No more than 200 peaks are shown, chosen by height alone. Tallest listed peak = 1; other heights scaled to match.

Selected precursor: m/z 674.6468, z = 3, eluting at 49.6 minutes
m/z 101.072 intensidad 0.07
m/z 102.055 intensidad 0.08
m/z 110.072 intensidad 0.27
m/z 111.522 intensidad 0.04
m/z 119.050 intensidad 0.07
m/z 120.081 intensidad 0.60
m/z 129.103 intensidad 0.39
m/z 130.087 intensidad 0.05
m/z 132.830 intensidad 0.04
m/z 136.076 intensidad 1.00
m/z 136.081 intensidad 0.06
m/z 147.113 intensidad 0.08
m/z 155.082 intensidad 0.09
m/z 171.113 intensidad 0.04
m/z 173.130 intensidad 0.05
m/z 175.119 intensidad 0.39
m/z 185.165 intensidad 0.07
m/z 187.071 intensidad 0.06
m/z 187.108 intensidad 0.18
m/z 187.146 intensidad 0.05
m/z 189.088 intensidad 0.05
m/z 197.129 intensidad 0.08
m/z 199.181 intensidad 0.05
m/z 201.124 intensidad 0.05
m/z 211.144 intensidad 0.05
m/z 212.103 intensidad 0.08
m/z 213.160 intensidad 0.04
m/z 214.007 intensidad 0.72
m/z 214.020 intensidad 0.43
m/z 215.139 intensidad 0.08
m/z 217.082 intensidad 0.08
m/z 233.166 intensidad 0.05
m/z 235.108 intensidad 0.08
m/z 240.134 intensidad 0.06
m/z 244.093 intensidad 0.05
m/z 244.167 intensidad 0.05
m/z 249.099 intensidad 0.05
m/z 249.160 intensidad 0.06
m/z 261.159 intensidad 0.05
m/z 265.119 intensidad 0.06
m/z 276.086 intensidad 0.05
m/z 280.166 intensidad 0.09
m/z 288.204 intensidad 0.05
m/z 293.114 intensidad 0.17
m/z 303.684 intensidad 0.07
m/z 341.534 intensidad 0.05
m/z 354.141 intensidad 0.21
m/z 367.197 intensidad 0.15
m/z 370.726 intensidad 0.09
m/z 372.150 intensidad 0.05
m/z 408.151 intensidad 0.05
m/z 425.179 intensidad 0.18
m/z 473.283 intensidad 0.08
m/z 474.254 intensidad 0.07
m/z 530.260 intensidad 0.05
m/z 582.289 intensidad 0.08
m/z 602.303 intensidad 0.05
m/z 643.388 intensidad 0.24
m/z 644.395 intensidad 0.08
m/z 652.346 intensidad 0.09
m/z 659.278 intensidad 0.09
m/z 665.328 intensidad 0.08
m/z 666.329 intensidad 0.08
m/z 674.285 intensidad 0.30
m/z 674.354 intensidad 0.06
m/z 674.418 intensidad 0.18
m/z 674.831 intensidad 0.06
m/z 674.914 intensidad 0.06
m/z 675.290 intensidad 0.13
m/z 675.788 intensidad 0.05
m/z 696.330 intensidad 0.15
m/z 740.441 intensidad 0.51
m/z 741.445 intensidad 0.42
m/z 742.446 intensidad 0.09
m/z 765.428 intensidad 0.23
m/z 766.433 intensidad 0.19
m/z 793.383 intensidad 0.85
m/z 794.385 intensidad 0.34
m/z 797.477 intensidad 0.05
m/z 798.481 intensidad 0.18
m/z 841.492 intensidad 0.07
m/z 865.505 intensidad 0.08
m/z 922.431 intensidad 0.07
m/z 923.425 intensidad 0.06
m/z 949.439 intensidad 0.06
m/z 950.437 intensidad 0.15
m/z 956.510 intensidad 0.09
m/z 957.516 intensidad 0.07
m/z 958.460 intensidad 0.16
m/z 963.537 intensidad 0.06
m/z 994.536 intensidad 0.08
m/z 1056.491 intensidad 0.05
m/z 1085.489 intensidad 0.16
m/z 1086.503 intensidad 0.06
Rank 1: ENQAFSFLYEPNSQGYK (99%)
Modifications: none | Molecular formula: C92H128N22O30 | Bonds covered: 9 of 16 | Taxon: Homo sapiens | Measured neutral mass: 2020.919 Da | Stretches of unproven order: E1-N2, A4-L8, S13-Q14, G15-Y16
Interpreted peaks: immonium Q at 101.072, a1 at 102.055, immonium F at 120.081, y1-H2O at 129.103, y1-NH3 at 130.087, immonium Y at 136.076, y1 at 147.113, b2 at 244.093, b3-H2O at 354.141, y3 at 367.197, b3 at 372.150, b4-H2O at 425.179, y5 at 582.289, b6-H2O at 659.278, y6 at 696.330, y7 at 793.383, y7 isotope at 794.385, y8 at 922.431, y9 at 1085.489

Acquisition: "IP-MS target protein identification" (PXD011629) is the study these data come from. Sample conditions: material: SDS-PAGE gel band of immunoprecipitate; treatment: immunoprecipitation with monoclonal antibody; extract: antibody pull-down, in-gel digest. Proteolysis was carried out with trypsin. Tandem mass spectra were obtained by HCD.